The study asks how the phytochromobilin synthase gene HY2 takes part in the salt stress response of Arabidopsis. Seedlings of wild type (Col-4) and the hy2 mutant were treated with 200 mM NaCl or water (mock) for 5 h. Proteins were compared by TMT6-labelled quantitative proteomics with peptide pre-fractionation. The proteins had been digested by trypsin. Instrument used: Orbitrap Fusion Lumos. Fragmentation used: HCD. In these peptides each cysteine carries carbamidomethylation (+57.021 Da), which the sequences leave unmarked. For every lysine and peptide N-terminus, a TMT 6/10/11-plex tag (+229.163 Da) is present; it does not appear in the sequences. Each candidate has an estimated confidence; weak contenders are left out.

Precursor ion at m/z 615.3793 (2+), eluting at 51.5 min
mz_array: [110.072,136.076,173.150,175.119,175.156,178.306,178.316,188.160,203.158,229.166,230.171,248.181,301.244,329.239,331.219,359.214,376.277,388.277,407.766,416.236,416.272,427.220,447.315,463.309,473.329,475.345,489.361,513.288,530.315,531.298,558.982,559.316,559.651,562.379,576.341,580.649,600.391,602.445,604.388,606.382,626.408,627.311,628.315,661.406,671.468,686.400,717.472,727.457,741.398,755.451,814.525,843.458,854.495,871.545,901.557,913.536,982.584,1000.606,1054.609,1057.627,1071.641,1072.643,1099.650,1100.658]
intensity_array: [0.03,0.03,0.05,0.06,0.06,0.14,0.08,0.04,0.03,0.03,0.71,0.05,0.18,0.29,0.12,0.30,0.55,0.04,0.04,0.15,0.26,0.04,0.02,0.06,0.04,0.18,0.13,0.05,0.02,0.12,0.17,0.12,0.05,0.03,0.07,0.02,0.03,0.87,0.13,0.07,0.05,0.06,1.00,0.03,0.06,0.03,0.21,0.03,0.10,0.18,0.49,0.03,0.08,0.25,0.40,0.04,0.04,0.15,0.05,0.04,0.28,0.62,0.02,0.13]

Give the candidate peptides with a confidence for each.
EGPN[+0.9840]LLK
Certainty: 0.99

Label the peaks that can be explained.
230.171 tag ion | 331.219 a1 | 359.214 b1 | 376.277 y1 | 407.766 y5^2+ | 416.236 b2 | 489.361 y2 | 513.288 b3 | 602.445 y3 | 628.315 b4 | 717.472 y4 | 741.398 b5 | 814.525 y5 | 871.545 y6

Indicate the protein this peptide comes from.
Photosystem I reaction center subunit II-1, chloroplastic (psaD1, Q9S7H1), residues 122 to 128 (not unique: other genes encoding it, 3).

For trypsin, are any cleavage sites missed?
Missed sites: 0.